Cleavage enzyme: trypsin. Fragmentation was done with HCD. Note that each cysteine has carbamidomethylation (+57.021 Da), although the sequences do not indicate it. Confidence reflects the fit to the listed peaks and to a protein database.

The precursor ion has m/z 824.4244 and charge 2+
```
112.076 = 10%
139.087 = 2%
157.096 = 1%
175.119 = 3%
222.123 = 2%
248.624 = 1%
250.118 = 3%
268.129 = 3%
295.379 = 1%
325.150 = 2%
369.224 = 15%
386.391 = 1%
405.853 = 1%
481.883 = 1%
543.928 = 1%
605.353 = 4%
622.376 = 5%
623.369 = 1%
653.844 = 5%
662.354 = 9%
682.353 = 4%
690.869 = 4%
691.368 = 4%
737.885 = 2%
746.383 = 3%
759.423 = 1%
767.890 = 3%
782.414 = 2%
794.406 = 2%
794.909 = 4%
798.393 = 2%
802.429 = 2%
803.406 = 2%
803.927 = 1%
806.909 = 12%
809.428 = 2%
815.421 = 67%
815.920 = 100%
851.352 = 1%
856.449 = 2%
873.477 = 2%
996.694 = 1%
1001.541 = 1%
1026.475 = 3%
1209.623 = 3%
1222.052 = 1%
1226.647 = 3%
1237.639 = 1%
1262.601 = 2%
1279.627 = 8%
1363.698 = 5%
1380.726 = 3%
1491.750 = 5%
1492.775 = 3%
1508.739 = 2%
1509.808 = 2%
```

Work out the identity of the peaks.
815.920 → precursor-NH3²⁺
815.421 → precursor-H2O²⁺
369.224 → y3
112.076 → a1
662.354 → y12²⁺
1279.627 → b12
1363.698 → y13-NH3
622.376 → y5
1491.750 → y14-NH3
653.844 → y12-NH3²⁺
691.368 → y13²⁺+i
690.869 → y13²⁺
682.353 → y13-NH3²⁺
605.353 → y5-NH3
250.118 → b2-H2O
1209.623 → y11-NH3
268.129 → b2
1380.726 → y13
1026.475 → b10
1226.647 → y11
175.119 → y1
746.383 → y14-NH3²⁺
325.150 → b3
856.449 → y8-NH3
873.477 → y8
1262.601 → b12-NH3
1001.541 → y9

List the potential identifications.
#1 [Acetyl]-PQGPPQQGGHPRPPR: secure, 99%

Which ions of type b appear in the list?
b2, b3, b10 and b12.